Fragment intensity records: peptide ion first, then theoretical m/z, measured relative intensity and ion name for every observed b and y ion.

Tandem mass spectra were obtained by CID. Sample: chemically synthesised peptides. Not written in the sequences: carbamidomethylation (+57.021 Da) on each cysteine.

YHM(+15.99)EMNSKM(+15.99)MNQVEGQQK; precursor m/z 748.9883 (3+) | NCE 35
```
301.130 : 33 b2
460.251 : 14 y4
577.208 : 5 b4
589.294 : 14 y5
658.251 : 10 b10 2+
688.362 : 14 y6
712.337 : 5 y12 2+
834.879 : 10 y14 2+
893.357 : 10 b14 2+
899.400 : 14 y15 2+
909.323 : 10 b7
930.464 : 10 y8
972.918 : 100 y16 2+
985.897 : 5 b16 2+
```

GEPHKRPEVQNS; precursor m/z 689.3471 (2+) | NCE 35
```
421.183 : 7 b4
515.775 : 1 b9 2+
547.789 : 7 y9 2+
549.278 : 7 b5
579.804 : 19 b10 2+
596.315 : 100 y10 2+
636.826 : 26 b11 2+
660.836 : 3 y11 2+
673.315 : 21 y6
705.379 : 11 b6
829.416 : 19 y7
931.474 : 4 b8
957.511 : 14 y8
1030.543 : 5 b9
1094.570 : 3 y9
1158.601 : 2 b10
1191.623 : 2 y10
```

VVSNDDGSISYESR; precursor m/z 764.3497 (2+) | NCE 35
```
262.151 : 14 y2
286.176 : 2 b3
391.194 : 22 y3
400.219 : 2 b4
515.246 : 13 b5
554.257 : 30 y4
621.765 : 3 y11 2+
630.273 : 13 b6
641.289 : 100 y5
665.281 : 97 y12 2+
687.294 : 2 b7
714.815 : 8 y13 2+
754.373 : 32 y6
774.326 : 1 b8
841.405 : 16 y7
887.411 : 16 b9
898.427 : 34 y8
974.443 : 6 b10
1013.453 : 32 y9
1128.480 : 20 y10
1137.506 : 7 b11
1242.523 : 11 y11
1266.548 : 7 b12
1329.555 : 53 y12
1353.580 : 2 b13
```

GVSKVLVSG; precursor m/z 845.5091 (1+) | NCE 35
```
372.224 : 2 b4
471.293 : 12 b5
584.377 : 30 b6
602.387 : 1 y6
683.445 : 100 b7
689.419 : 4 y7
770.477 : 49 b8
```

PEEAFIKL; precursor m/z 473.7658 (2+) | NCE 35
```
227.103 : 39 b2
260.197 : 40 y2
260.678 : 5 y4 2+
356.145 : 31 b3
360.718 : 34 y6 2+
373.281 : 15 y3
408.219 : 21 b7 2+
425.239 : 3 y7 2+
427.182 : 20 b4
520.349 : 13 y4
574.251 : 41 b5
591.386 : 18 y5
687.335 : 100 b6
720.429 : 74 y6
815.430 : 20 b7
849.472 : 22 y7
```

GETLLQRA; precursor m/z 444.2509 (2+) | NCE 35
```
187.071 : 12 b2
244.153 : 5 y4 2+
246.156 : 18 y2
288.119 : 14 b3
351.219 : 31 y6 2+
374.215 : 47 y3
399.727 : 100 b7 2+
401.203 : 21 b4
415.740 : 13 y7 2+
487.299 : 55 y4
514.287 : 29 b5
600.383 : 16 y5
642.346 : 12 b6
701.430 : 29 y6
798.447 : 3 b7
```

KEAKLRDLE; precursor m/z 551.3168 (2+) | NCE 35
```
229.142 : 1 b4 2+
258.145 : 10 b2
261.145 : 22 y2
329.182 : 8 b3
363.735 : 6 b6 2+
387.229 : 2 y6 2+
421.248 : 47 b7 2+
422.748 : 21 y7 2+
457.277 : 6 b4
477.790 : 100 b8 2+
487.269 : 48 y8 2+
645.357 : 40 y5
726.462 : 2 b6
773.452 : 16 y6
841.489 : 20 b7
844.489 : 79 y7
954.573 : 6 b8
973.531 : 46 y8
```

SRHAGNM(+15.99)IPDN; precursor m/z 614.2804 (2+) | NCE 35
```
244.140 : 3 b2
248.088 : 1 y2
345.140 : 59 y3
381.199 : 2 b3
385.672 : 4 b7 2+
442.214 : 14 b8 2+
452.236 : 5 b4
458.225 : 3 y4
490.740 : 13 b9 2+
492.714 : 10 y9 2+
548.254 : 49 b10 2+
605.260 : 100 y5
623.301 : 3 b6
770.336 : 1 b7
776.324 : 1 y7
883.420 : 100 b8
984.420 : 3 y9
```